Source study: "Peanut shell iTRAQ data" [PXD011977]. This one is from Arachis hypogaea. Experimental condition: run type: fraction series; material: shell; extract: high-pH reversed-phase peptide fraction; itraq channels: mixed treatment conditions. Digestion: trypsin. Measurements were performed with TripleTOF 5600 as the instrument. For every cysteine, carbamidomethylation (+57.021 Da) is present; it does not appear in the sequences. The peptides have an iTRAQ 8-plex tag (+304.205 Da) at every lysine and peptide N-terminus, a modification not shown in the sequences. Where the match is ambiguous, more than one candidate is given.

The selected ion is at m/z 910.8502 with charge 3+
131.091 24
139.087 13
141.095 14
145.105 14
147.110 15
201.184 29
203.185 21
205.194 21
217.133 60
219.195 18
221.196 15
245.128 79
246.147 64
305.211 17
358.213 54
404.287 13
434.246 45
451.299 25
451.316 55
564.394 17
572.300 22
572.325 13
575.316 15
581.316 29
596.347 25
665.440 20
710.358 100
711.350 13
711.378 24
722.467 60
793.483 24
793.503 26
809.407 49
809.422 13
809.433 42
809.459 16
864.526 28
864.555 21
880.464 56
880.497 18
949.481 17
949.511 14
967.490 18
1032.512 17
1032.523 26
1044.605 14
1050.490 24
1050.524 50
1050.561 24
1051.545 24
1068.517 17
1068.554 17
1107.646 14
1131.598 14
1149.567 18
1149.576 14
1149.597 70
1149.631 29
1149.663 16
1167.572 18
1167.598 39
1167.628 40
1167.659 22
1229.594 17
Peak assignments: 305.21 -> intact tag; 358.21 -> int(PFL); 434.25 -> b1; 451.32 -> y1; 564.39 -> y2; 581.32 -> b2; 665.44 -> y3; 710.36 -> b3; 722.47 -> y4; 793.50 -> y5; 809.43 -> b4; 864.56 -> y6; 880.46 -> b5; 949.48 -> b6-H2O; 967.49 -> b6; 1050.52 -> b7-H2O; 1068.55 -> b7; 1107.65 -> y9; 1149.60 -> b8-H2O; 1167.63 -> b8
Hits:
* EFEVASTVPFLVDGAAAGTLK - very high, 99%
Chemical formula: C111[13C]14H200N28[15N]2O37
Mass error: +6.8 ppm
Matched intensity: 43%
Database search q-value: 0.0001
Neutral mass: 2729.529 Da
Residues whose order the peaks leave open: P9-V12, D13-A15